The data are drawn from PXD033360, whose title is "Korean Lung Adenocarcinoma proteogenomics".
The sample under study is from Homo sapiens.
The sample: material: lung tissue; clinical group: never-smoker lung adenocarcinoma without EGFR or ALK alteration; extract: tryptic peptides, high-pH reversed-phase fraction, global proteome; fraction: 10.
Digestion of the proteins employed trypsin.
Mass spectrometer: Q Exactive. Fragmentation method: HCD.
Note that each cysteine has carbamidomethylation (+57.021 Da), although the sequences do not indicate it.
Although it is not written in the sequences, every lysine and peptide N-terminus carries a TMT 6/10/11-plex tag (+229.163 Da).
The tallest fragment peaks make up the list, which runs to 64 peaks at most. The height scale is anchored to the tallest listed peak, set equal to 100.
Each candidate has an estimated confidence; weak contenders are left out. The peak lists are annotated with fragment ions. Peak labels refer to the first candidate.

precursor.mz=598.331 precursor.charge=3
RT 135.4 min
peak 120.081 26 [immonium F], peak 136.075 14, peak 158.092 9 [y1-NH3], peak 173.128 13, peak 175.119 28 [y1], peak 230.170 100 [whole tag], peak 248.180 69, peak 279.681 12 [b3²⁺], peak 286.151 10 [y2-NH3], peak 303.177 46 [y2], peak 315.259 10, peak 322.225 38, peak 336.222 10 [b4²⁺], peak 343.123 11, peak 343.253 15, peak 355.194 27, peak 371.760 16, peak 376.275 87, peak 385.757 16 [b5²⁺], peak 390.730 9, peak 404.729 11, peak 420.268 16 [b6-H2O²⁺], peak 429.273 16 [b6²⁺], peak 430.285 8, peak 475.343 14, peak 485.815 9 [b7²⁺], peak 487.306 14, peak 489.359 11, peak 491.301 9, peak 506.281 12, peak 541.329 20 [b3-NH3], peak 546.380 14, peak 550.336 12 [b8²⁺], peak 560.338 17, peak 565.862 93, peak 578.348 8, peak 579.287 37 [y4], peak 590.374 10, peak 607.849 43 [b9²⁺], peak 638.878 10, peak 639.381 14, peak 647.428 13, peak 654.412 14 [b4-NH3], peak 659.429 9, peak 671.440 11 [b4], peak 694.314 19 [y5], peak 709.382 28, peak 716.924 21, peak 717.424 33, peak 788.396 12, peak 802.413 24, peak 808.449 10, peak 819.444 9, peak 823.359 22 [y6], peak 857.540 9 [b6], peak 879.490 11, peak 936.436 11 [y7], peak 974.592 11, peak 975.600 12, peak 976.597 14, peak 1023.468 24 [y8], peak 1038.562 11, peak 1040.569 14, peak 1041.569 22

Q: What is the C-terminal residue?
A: The residue is arginine (R).

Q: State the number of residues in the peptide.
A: 13 amino acid residues.

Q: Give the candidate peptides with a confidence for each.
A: RATIVSLEDFEQR
How sure: 0.99
Next best: none

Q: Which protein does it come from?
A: Nuclear distribution protein nudE-like 1 (NDEL1, Q9GZM8), residues 130 to 142.

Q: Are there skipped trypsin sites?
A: Cleavage was missed after R1, for a total of 1.